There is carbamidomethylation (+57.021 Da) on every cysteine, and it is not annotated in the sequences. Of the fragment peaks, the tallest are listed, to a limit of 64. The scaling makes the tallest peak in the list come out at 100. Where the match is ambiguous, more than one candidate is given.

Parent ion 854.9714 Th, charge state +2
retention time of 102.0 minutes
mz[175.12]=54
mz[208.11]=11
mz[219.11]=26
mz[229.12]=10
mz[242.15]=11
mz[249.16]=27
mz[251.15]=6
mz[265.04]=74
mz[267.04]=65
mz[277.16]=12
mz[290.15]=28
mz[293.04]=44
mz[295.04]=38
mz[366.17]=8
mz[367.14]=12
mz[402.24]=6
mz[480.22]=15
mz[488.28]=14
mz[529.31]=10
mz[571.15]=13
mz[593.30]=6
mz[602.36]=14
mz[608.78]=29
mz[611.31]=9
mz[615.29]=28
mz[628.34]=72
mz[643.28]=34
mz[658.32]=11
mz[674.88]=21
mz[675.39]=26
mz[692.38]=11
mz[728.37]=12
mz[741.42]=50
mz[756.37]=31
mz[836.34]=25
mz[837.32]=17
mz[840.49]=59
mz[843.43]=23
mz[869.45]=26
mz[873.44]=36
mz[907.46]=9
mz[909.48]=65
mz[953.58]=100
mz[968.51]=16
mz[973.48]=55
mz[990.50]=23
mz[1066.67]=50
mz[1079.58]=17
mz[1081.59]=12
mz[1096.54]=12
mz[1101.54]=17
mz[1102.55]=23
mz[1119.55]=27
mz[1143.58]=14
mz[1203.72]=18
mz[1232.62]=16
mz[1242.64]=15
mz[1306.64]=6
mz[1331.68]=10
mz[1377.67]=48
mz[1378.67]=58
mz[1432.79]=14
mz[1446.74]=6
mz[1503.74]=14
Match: YINDHLLVIPNIER (0.99)
PTMs: none; Formula: C78H125N21O22; Monoisotopic mass: 1707.9308 Da; Bond coverage: 8 of 13; Protein match: Transcription regulator AsnC/Lrp ligand binding domain-containing protein (SPO1164, Q5LU91); Position in protein: 72-85; Organism: Ruegeria pomeroyi; Neutral mass: 1707.928 Da; Order not shown by the fragments: Y1-I2, N3-D4, P10-E13
Identified fragments:
- 953.58: y8+
- 628.34: y5+
- 840.49: y7+
- 175.12: y1+
- 1066.67: y9+
- 741.42: y6+
- 643.28: b5+
- 756.37: b6+
- 615.29: a5+
- 249.16: a2+
- 869.45: b7+
- 1203.72: y10+
- 968.51: b8+
- 480.22: internal INDH
- 1432.79: y12+
- 602.36: y10++
- 728.37: a6+
- 367.14: internal NDH
- 277.16: b2+
- 1081.59: b9+
- 611.31: y5-NH3+
- 366.17: internal DHL
Probable co-eluting peptide: QPVEAADLTHGDVIEFGEQGPLSR (3+, m/z 855.76): y5+ 529.31, y8+ 843.43, y9+ 990.50, b11+ 1119.55, y11+ 1232.62, y14+ 1503.74

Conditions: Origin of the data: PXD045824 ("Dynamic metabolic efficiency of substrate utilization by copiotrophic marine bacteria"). The study covers Alteromonas macleodii and Ruegeria pomeroyi DSS-3. Peptides were produced with trypsin as the protease. Source instrument: Orbitrap Fusion.